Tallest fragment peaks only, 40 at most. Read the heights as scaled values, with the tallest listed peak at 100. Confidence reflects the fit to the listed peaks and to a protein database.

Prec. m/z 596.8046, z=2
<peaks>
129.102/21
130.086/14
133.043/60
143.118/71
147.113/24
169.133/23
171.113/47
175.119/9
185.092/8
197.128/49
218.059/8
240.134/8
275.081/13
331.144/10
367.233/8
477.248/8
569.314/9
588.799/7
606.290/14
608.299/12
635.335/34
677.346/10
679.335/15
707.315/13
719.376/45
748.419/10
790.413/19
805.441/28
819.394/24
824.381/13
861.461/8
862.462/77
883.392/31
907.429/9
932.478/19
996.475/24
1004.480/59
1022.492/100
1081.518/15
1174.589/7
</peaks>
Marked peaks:
mz,ion
147.113,y(1)
635.335,y(6)
748.419,y(7)
805.441,y(8)
862.462,y(9)
1022.492,y(10)
171.113,b(2)
331.144,b(3)
129.102,y(1)-18
130.086,y(1)-17
1004.480,y(10)-18
143.118,a(2)
218.059,C(+57.02)G internal
275.081,C(+57.02)GG internal
133.043,Imm-C(cam)
Potential peptides:
  GLC(+57.02)GGINSTSVK: secure
Elemental formula: C48H85N15O18S | Calculated mass: 1191.5918 Da | Intensity explained: 59% | Backbone bonds with an ion: 6 of 11 | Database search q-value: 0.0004 | Order not fixed by the main ion series: G1-L2, N7-V11

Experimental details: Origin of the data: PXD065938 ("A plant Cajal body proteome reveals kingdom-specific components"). The material is from Nicotiana benthamiana. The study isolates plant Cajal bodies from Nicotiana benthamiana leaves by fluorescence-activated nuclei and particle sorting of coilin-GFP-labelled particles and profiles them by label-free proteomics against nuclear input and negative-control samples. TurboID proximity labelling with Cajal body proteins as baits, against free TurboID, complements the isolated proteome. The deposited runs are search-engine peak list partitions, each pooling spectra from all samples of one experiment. Recorded for this sample: material: leaf nuclear fractions and isolated Cajal bodies; extract: fluorescence-activated sorted nuclei and particles, crosslink reversed; method: label-free, Orbitrap Exploris 480, top20 HCD; pooled peak list. The digest was prepared with trypsin. These are deconvoluted peaks, so an ion of higher charge, the precursor included, can appear at its 1+ m/z.